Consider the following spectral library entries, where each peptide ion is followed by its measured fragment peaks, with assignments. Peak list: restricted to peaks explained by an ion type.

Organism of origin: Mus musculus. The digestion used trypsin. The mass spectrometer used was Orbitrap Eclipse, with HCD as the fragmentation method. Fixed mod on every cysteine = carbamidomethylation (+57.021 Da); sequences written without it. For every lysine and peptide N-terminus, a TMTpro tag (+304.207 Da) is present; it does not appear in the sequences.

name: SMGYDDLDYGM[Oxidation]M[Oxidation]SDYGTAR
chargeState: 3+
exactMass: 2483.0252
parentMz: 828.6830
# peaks
* {136.075, 100} = imm Y
* {175.118, 24} = y1
* {193.097, 9} = int GY-CO
* {201.123, 7} = int DL-CO
* {221.092, 8} = int GY
* {229.118, 8} = int DL
* {246.156, 12} = y2
* {251.102, 10} = int YD-CO
* {279.097, 10} = int YD
* {305.214, 19} = tag ion
* {336.119, 11} = int GYD
* {392.246, 31} = b1
* {404.224, 22} = y4
* {523.287, 26} = b2
* {567.288, 60} = y5
* {580.308, 57} = b3
* {682.314, 19} = y6
* {715.377, 12} = a4
* {743.371, 23} = b4
* {769.347, 35} = y7
* {852.383, 24} = y8-CH4SO
* {858.398, 21} = b5
* {916.381, 14} = y8
* {973.424, 76} = b6
* {1056.439, 24} = y10-CH4SO
* {1120.438, 8} = y10
* {1201.534, 46} = b8
Probability correct: 99%

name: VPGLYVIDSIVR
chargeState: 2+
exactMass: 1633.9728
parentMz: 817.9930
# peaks
* {136.075, 3} = imm Y
* {175.119, 10} = y1
* {257.161, 4} = y2-NH3
* {268.166, 4} = int PGL
* {305.214, 19} = tag ion
* {376.287, 36} = a1
* {404.282, 63} = b1
* {431.228, 6} = int PGLY
* {474.303, 46} = y4
* {530.297, 7} = int PGLYV
* {589.330, 2} = y5
* {643.381, 3} = int PGLYVI
* {671.441, 6} = b4
* {702.413, 2} = y6
* {801.482, 3} = y7
* {834.503, 7} = b5
* {933.571, 4} = b6
* {964.545, 4} = y8
* {1134.649, 4} = y10
* {1161.681, 3} = b8
* {1213.693, 3} = y11-H2O
* {1214.676, 4} = y11-NH3
* {1231.702, 100} = y11
Probability correct: 99%

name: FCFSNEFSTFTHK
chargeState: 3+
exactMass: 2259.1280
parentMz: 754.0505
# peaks
* {110.071, 22} = imm H
* {120.080, 57} = imm F
* {239.114, 5} = int TH
* {244.092, 7} = int NE
* {294.693, 30} = y2++
* {305.214, 29} = tag ion
* {345.217, 13} = y3++
* {418.751, 6} = y4++
* {451.320, 100} = y1
* {452.282, 24} = b1
* {588.378, 42} = y2
* {612.313, 30} = b2
* {689.426, 25} = y3
* {731.386, 7} = a3
* {759.382, 27} = b3
* {828.403, 8} = b4-H2O
* {836.495, 13} = y4
* {846.413, 21} = b4
* {937.542, 10} = y5
* {960.456, 21} = b5
* {1024.573, 16} = y6
* {1061.507, 8} = a6
* {1089.498, 44} = b6
* {1171.643, 7} = y7
* {1236.569, 9} = b7
* {1323.600, 6} = b8
Probability correct: 99%

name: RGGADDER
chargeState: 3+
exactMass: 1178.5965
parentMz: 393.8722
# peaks
* {112.087, 12} = imm R-NH3
* {157.108, 3} = y1-H2O
* {158.092, 10} = y1-NH3
* {175.119, 48} = y1
* {231.161, 3} = b1++
* {251.159, 3} = b2-NH3++
* {286.151, 7} = y2-H2O
* {287.135, 9} = y2-NH3
* {304.161, 100} = y2
* {381.215, 8} = b5++
* {419.188, 9} = y3
* {438.728, 9} = b6++
* {501.310, 8} = b2-NH3
* {534.215, 7} = y4
* {558.332, 7} = b3-NH3
* {662.274, 5} = y6
* {719.295, 16} = y7
Probability correct: 99%